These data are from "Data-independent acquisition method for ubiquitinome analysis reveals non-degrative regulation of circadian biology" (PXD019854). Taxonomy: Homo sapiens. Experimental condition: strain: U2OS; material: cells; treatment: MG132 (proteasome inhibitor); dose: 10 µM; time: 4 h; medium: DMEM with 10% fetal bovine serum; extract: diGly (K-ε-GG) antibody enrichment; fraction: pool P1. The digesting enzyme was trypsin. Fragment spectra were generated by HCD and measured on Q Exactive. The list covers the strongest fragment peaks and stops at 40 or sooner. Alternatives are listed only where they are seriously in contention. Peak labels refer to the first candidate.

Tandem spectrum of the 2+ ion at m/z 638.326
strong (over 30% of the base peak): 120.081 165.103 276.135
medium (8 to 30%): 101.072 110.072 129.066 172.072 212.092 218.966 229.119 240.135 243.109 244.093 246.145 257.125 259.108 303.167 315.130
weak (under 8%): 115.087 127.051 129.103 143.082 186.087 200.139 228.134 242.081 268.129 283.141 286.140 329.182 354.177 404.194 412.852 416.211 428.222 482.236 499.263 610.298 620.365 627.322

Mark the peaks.
y2+ = 246.15, y3+ = 303.17, b2+ = 276.14, b3+ = 404.19, b6++ = 416.21, y2-H2O+ = 228.13, y2-NH3+ = 229.12, y3-NH3+ = 286.14, b2-NH3+ = 259.11, int(AA-CO) = 115.09, int(AG) = 129.07, int(AA) = 143.08, int(GN) = 172.07, int(NA) = 186.09, int(AGN) = 243.11, int(QQ) = 257.13, int(QQK(+114.04)) = 499.26, imm. Q = 101.07, imm. F = 120.08

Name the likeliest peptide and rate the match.
FQQK(+114.04)NAAAGNL
Posterior probability: 99%

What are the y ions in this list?
y2 and y3.

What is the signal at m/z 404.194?
m/z 404.194, ion b3+, the first 3 residues (FQQ), charge 1+.

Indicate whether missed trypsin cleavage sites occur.
Zero missed sites.

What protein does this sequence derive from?
Puromycin-sensitive aminopeptidase-like protein (NPEPPSL1, A6NEC2), residues 468 to 478.